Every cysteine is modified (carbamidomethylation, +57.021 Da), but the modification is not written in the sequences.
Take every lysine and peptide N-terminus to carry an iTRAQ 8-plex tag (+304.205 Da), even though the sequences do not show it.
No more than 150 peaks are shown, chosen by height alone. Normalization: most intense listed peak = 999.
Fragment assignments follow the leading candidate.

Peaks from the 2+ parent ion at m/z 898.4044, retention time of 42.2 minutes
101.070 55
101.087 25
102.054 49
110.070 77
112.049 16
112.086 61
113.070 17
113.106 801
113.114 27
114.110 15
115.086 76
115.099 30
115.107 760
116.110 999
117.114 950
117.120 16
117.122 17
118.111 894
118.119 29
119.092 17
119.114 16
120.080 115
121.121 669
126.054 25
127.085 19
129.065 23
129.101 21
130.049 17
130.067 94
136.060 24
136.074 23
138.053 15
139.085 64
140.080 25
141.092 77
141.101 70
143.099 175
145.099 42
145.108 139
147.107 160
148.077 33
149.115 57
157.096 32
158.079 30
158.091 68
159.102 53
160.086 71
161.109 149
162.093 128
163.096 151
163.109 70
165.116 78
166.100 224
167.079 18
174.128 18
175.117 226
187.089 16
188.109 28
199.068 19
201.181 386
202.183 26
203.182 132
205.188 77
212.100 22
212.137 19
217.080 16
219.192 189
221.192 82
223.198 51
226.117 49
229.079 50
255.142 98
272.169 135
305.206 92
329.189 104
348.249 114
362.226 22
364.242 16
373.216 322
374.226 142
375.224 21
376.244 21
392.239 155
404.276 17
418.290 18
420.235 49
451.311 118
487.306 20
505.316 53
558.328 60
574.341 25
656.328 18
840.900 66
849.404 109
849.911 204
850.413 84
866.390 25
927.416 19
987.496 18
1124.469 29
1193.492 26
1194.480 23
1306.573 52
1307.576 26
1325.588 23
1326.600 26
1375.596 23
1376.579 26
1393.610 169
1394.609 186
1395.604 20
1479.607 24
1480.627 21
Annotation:
- 175.117: y1+
- 272.169: y2+
- 373.216: y3+
- 866.390: y8+
- 1124.469: y10+
- 392.239: b1+
- 505.316: b2+
- 158.091: y1-NH3+
- 255.142: y2-NH3+
- 1193.492: y11-H3PO4+
- 1306.573: y12-H3PO4+
- 574.341: b3-H3PO4+
- 1325.588: b10-H3PO4+
- 364.242: a1+
- 849.404: p-H3PO4++
- 102.054: immonium E
- 112.086: immonium R-NH3
- 113.106: reporter
- 113.114: reporter
- 114.110: reporter
- 115.107: reporter
- 116.110: reporter
- 117.114: reporter
- 117.120: reporter
- 117.122: reporter
- 118.111: reporter
- 118.119: reporter
- 119.114: reporter
- 121.121: reporter
- 849.911: p-H3PO4++ isotope
- 850.413: p-H3PO4++ 2nd isotope
- 1307.576: y12-H3PO4+ isotope
- 1326.600: b10-H3PO4+ isotope
Potential peptides:
#1 SIS(ph)EEFSSGDTPR	98%
Mods: phosphorylation on S3
Elemental formula: C65[13C]7H115N19[15N]O31P
Backbone bonds with an ion: 7 of 12
Observed mass: 1794.794 Da
Order taken from the database: F6-D10

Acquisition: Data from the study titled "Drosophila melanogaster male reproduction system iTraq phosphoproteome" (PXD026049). The sample was taken from Drosophila melanogaster. The sample: material: male reproductive system (testis, accessory gland, ejaculatory duct, ejaculatory bulb); extract: TiO2 phosphopeptide enrichment; mixed conditions: Wolbachia wMel-infected and uninfected males, 3 replicates each. Proteolysis was carried out with trypsin. Instrument and fragmentation method: Q Exactive HF, HCD.